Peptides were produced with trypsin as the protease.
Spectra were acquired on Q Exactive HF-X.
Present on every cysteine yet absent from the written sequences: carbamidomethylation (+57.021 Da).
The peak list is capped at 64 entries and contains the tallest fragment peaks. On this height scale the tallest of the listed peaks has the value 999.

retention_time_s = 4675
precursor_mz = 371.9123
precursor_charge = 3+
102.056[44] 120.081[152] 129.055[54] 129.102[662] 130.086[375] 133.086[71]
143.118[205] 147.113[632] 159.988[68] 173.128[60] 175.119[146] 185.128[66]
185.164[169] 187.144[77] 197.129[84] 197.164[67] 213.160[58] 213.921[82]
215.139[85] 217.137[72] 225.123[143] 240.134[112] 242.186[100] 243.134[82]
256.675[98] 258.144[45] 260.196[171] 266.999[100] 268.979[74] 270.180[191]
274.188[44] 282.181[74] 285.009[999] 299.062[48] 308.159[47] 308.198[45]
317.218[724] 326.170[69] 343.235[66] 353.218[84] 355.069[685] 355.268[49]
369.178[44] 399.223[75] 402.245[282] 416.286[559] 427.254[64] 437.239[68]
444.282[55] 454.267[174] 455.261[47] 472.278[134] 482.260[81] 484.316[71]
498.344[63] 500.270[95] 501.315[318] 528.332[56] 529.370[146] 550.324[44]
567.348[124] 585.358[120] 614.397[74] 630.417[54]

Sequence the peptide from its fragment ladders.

The precursor m/z of 371.9123 at charge 3+ translates to a neutral mass of 1112.715 Da.

y series | from C-terminus | start H2O + H+ (19.018):
y1 147.113: +128.095 = K
y2 260.196: +113.083 = L/I
y3 317.218: +57.022 = G
y4 416.286: +99.068 = V
y5 529.370: +113.084 = L/I
y6 630.417: +101.047 = T
Going from the last y ion to the whole peptide (MH+): 483.31 = a stretch of undetermined residues

Beginning at a proton (1.007), read the b ions from the N-terminus:
b2 242.186: +241.179 = possibly K + L/I
b4 484.316: +242.130 = possibly E + L/I, or K + N
b5 585.358: +101.042 = T

Reading, N- to C-terminus: [241.179][242.130]TLVGLK (unresolved stretches are given as masses). L = Leu or Ile.

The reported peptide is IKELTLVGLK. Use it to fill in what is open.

241.179 Da is IK, whose residues add up to 241.179.
242.130 Da is EL, whose residues add up to 242.127.
The whole peptide comes to 1112.717 Da, against 1112.715 measured.

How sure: firm, 99%
Assigned peaks: [(147.113, "y1"), (260.196, "y2"), (317.218, "y3"), (416.286, "y4"), (529.370, "y5"), (630.417, "y6"), (242.186, "b2"), (484.316, "b4"), (585.358, "b5"), (129.102, "y1-H2O"), (130.086, "y1-NH3"), (256.675, "y5-NH3(2+)"), (353.218, "b3-H2O"), (567.348, "b5-H2O"), (343.235, "a3"), (270.180, "internal-LVG"), (472.278, "internal-KELT"), (102.056, "immonium E")]